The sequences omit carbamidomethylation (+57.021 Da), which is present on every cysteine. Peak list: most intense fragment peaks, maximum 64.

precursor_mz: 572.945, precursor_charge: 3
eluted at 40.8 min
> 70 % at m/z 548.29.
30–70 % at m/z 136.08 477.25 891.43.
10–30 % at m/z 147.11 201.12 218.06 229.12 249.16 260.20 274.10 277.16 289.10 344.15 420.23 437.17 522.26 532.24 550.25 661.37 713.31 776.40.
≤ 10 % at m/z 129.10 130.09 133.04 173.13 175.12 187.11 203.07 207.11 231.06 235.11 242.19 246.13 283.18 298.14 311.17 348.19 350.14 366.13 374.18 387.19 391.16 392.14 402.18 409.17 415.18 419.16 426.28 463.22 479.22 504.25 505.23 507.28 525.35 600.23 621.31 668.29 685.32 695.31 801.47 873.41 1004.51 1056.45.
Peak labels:
  147.11 y1
  260.20 y2
  420.23 y3
  477.25 y4
  548.29 y5
  661.37 y6
  776.40 y7
  891.43 y8
  1004.51 y9
  277.16 b2
  479.22 b4
  550.25 b5
  713.31 b6
  1056.45 b9
  129.10 y1-H2O
  130.09 y1-NH3
  242.19 y2-H2O
  873.41 y8-H2O
  532.24 b5-H2O
  695.31 b6-H2O
  249.16 a2
  522.26 a5
  685.32 a6
  201.12 internal LN(deam)-CO
  203.07 internal SN(deam)
  207.11 internal AY-CO
  218.06 internal GC
  229.12 internal LN(deam)
  231.06 internal N(deam)D
  235.11 internal AY
  274.10 internal SN(deam)A
  289.10 internal AGC
  344.15 internal LN(deam)D
  348.19 internal AYL
  350.14 internal N(deam)AY
  366.13 internal YSN(deam)
  402.18 internal LAGC
  415.18 internal N(deam)DLA
  437.17 internal YSN(deam)A
  463.22 internal N(deam)AYL
  133.04 Imm-C(cam)
  136.08 Imm-Y
Candidate sequences: {"LYSN(deam)AYLN(deam)DLAGCIK": "98%"}
Modifications: deamidation on N4 and deamidation on N8
Theoretical neutral mass: 1715.8076 Da
Backbone bonds with an ion: 12 of 14
Protein match: Aldehyde dehydrogenase 1A1 (ALDH1A1, P00352)
Species: Homo sapiens
Observed mass: 1715.813 Da
Order not shown by the fragments: L1-Y2, S3-N4

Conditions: Organism: Homo sapiens. The sample: material: lens fiber cells; extract: urea-insoluble fraction. enzyme=trypsin. The spectra come from Q Exactive, and fragmentation was by HCD.